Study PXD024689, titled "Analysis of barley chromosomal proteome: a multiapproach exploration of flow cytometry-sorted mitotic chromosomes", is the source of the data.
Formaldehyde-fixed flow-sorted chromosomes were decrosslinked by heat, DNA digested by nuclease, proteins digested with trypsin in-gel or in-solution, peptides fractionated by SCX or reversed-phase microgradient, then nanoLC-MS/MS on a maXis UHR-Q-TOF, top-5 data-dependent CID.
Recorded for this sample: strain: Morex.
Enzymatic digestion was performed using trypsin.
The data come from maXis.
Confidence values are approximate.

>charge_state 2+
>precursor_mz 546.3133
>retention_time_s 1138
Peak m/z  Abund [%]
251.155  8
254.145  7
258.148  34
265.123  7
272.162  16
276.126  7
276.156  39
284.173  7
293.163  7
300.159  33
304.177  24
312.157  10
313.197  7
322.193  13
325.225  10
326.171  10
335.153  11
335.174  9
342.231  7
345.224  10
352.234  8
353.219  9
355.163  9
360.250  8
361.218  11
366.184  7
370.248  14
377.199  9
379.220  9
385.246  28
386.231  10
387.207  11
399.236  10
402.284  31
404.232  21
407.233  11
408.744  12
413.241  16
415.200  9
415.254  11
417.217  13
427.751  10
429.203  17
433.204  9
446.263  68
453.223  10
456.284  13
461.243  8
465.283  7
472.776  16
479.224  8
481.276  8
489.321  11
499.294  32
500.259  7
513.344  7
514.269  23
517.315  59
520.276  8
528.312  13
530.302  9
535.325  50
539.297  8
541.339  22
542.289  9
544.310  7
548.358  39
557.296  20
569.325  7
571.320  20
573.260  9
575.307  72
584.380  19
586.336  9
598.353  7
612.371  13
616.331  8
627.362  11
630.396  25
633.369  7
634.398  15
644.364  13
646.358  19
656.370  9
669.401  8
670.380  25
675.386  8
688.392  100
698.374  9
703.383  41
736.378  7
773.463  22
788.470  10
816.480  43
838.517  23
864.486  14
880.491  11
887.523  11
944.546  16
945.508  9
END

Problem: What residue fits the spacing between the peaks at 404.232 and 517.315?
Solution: For a gap of 113.083, the match is leucine or isoleucine (L/I), with residue mass 113.084.

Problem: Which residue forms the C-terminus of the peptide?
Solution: Lysine, K.

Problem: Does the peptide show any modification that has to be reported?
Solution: The answer is no.

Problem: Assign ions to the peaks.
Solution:
* 258.148 = y2-18
* 276.156 = y2
* 300.159 = internal LEG
* 370.248 = internal GAKL
* 387.207 = b4-17
* 404.232 = b4
* 408.744 = y7^2
* 413.241 = internal LEGI
* 429.203 = internal EGIE
* 446.263 = y4
* 472.776 = y9^2
* 489.321 = a5
* 517.315 = b5
* 557.296 = y5-18
* 575.307 = y5
* 646.358 = b6
* 670.380 = y6-18
* 675.386 = a7
* 688.392 = y6
* 703.383 = b7
* 816.480 = y7
* 887.523 = y8
* 944.546 = y9
* 945.508 = b9

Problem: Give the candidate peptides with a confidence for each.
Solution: {"FGAKLEGIEK": "almost certain, 99%"}

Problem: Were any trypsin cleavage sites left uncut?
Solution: Cleavage was missed after K4, for a total of 1.

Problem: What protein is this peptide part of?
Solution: Lipoxygenase (LoxC, Q42847), residues 805 to 814; the same sequence is also encoded elsewhere (other genes: 1).